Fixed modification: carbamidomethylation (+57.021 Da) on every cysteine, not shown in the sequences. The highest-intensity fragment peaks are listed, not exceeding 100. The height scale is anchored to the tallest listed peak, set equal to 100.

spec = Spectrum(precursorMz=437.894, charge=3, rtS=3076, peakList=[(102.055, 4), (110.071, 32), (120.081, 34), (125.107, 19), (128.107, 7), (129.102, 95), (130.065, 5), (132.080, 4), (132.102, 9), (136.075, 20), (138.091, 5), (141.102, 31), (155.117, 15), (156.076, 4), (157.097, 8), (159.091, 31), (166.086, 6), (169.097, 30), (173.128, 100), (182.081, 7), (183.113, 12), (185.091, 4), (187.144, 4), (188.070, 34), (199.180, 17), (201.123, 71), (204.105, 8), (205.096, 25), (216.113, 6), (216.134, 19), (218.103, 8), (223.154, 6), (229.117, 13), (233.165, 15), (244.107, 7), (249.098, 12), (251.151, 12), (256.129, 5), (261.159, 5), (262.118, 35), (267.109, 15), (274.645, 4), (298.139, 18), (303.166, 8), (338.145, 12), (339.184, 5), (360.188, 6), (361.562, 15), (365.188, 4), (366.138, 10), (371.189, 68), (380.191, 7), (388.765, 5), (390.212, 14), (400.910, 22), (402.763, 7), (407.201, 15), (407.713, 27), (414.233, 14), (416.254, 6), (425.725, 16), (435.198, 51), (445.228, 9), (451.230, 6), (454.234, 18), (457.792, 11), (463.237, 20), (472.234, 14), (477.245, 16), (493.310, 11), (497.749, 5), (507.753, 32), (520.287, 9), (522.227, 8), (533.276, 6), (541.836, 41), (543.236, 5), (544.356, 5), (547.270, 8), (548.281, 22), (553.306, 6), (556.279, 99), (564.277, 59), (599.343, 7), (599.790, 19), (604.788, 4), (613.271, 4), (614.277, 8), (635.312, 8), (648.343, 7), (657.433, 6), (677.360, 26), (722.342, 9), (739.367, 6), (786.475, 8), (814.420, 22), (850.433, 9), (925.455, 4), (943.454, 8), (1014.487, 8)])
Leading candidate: LSPAEHISSKGW
How sure: confident
Mods: none
Formula: C59H90N16O18
Calculated mass: 1310.6619 Da
Matched intensity: 60%
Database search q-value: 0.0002
Protein: Peroxisomal trans-2-enoyl-CoA reductase (PECR, Q9BY49)
Precursor neutral mass: 1310.660 Da
Fragment annotation:
ion	m/z
Imm-E	102.055
Imm-H	110.071
int(PA-CO)	141.102
int(SP-CO)	157.097
Imm-W	159.091
int(PA)	169.097
a2	173.128
b2-H2O	183.113
int(SP)	185.091
b2	201.123
y1	205.096
int(SK)	216.134
int(HI-CO)	223.154
y2-H2O	244.107
int(EH-H2O)	249.098
int(HI)	251.151
int(SPA)	256.129
y2	262.118
int(EH)	267.109
int(PAE)	298.139
int(SSK)	303.166
int(AEH)	338.145
y6(2+)	339.184
int(SSKG)	360.188
y10(3+)	371.189
int(EHI)	380.191
y3	390.212
y7(2+)	407.713
int(PAEH)	435.198
int(AEHI)	451.230
y8(2+)	472.234
y4	477.245
y9(2+)	507.753
y10-H2O(2+)	547.270
int(PAEHI)	548.281
y10(2+)	556.279
y5	564.277
y11(2+)	599.790
b6	635.312
y6	677.360
y7	814.420
y8-H2O	925.455
y8	943.454

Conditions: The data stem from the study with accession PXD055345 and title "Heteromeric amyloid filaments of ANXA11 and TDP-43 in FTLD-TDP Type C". Sample species: Homo sapiens. enzyme=chymotrypsin. Note that the data were acquired on Q Exactive Plus with HCD fragmentation.